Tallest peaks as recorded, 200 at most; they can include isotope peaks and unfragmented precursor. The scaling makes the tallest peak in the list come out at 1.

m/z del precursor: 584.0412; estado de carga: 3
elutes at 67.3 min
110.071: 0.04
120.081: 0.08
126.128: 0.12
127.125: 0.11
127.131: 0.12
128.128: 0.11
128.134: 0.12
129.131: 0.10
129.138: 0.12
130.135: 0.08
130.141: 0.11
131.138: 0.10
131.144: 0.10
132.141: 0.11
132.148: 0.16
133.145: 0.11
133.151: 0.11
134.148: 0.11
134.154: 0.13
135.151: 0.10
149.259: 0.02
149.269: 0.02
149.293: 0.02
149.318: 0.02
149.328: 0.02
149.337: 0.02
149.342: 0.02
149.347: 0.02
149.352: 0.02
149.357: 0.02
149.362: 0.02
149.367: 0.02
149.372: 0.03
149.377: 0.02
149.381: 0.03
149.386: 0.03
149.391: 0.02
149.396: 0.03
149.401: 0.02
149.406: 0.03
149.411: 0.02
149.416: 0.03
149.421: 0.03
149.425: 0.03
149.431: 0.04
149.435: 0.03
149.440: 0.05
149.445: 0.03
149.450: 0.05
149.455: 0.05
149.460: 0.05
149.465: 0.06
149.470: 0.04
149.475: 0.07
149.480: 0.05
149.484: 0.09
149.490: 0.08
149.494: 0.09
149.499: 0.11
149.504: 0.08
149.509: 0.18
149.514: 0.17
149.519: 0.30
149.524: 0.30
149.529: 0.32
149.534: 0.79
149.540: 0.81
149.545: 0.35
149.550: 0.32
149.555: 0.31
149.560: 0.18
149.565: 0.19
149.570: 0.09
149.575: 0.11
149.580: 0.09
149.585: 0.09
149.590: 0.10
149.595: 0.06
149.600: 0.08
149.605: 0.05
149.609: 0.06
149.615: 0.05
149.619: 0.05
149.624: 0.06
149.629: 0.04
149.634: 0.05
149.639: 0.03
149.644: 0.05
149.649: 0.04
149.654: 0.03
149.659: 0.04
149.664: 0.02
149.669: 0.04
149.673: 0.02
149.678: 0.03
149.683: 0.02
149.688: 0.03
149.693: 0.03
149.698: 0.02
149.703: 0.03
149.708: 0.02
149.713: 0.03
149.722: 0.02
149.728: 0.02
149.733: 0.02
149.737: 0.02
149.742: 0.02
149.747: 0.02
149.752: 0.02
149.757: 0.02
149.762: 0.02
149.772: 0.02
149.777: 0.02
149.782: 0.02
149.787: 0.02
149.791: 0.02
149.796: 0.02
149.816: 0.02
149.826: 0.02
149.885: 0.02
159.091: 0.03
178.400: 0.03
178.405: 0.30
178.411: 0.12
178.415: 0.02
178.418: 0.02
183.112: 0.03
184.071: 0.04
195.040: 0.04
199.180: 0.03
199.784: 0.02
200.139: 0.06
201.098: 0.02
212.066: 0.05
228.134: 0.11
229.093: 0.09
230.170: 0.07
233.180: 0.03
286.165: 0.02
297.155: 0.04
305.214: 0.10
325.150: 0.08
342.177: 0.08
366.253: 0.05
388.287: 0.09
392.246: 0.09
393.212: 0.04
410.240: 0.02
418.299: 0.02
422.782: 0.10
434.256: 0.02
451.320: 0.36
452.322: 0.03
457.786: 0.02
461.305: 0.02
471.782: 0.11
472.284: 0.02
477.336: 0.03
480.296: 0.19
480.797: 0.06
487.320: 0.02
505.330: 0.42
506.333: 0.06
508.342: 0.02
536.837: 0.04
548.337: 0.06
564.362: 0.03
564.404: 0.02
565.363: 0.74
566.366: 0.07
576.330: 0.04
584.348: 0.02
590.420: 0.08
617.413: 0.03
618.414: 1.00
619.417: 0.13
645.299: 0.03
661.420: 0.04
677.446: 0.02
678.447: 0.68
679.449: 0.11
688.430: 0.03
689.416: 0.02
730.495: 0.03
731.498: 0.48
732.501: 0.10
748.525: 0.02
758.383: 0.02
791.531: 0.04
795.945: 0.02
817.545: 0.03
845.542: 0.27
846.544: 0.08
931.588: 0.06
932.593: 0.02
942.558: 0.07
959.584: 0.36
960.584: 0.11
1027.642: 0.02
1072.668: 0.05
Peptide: (+304.21)-SLILNNIINK(+304.21)
Reliability: 0.99
PTMs: a TMTpro tag on the N-terminus and a TMTpro tag on K10
Observed mass: 1749.102 Da
Stretches of unproven order: none
Fragment assignments:
126.13 reporter
127.13 reporter
127.13 reporter
128.13 reporter
128.13 reporter
129.13 reporter
129.14 reporter
130.14 reporter
130.14 reporter
131.14 reporter
131.14 reporter
132.14 reporter
132.15 reporter
133.15 reporter
133.15 reporter
134.15 reporter
134.15 reporter
135.15 reporter
305.21 tag ion
342.18 internal LNN
392.25 b1
451.32 y1
452.32 y1 13C
477.34 a2
487.32 b2-H2O
505.33 b2
506.33 b2 13C
548.34 y2-NH3
565.36 y2
566.37 y2 13C
590.42 a3
618.41 b3
619.42 b3 13C
661.42 y3-NH3
678.45 y3
679.45 y3 13C
731.50 b4
732.50 b4 13C
791.53 y4
817.55 a5
845.54 b5
846.54 b5 13C
931.59 a6
932.59 a6 13C
942.56 b6-NH3
959.58 b6
960.58 b6 13C
1072.67 b7

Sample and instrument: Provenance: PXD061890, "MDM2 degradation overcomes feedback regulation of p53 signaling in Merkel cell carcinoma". The sample material stems from Homo sapiens. Digest: trypsin. MS2 spectra: HCD, acquired on Orbitrap Fusion Lumos.